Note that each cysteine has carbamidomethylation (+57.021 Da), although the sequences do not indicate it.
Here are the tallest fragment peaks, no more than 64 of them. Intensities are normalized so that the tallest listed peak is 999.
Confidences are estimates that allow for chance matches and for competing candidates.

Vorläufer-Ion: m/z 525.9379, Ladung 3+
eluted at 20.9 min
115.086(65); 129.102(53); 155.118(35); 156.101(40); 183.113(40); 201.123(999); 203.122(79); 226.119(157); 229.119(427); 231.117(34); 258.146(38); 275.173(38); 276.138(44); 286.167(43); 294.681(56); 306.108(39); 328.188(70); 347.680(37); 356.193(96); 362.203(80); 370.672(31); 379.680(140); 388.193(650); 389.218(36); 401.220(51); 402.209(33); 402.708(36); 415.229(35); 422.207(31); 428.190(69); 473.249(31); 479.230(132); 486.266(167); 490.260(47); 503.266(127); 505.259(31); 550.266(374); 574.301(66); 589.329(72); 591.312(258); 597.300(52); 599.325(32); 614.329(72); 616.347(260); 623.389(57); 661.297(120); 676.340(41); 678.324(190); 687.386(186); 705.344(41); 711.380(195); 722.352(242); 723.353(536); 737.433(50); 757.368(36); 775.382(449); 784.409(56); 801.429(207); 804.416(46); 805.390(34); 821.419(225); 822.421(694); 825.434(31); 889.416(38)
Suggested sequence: M[Oxidation]KLNLANPQAGM[Oxidation]QK 0.99
PTMs: oxidation on M1 and oxidation on M12
Cleavages seen: 11 of 13
From protein: Ribosomal protein RPS6 (TGRH88_009220, A0A7J6KCE7)
Taxon: Toxoplasma gondii
Residues the ladder does not order: M1-K2, Q13-K14
Identified fragments: [(275.173, "y2"), (422.207, "y3"), (479.230, "y4"), (550.266, "y5"), (678.324, "y6"), (775.382, "y7"), (388.193, "y7^2"), (889.416, "y8"), (276.138, "b2"), (389.218, "b3"), (503.266, "b4"), (616.347, "b5"), (687.386, "b6"), (801.429, "b7"), (401.220, "b7^2"), (129.102, "y1-H2O"), (258.146, "y2-NH3"), (415.229, "y4-CH4SO"), (486.266, "y5-CH4SO"), (614.329, "y6-CH4SO"), (661.297, "y6-NH3"), (711.380, "y7-CH4SO"), (356.193, "y7-CH4SO^2"), (379.680, "y7-NH3^2"), (599.325, "b5-NH3"), (623.389, "b6-CH4SO"), (737.433, "b7-CH4SO"), (784.409, "b7-NH3"), (505.259, "b9-NH3^2")]

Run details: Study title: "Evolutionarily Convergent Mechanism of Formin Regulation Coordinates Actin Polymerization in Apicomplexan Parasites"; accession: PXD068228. Taxon: Toxoplasma gondii ME49. Sample conditions: strain: ME49; extract: in-gel tryptic digest. The proteins were cleaved with trypsin. Spectra from Orbitrap Eclipse.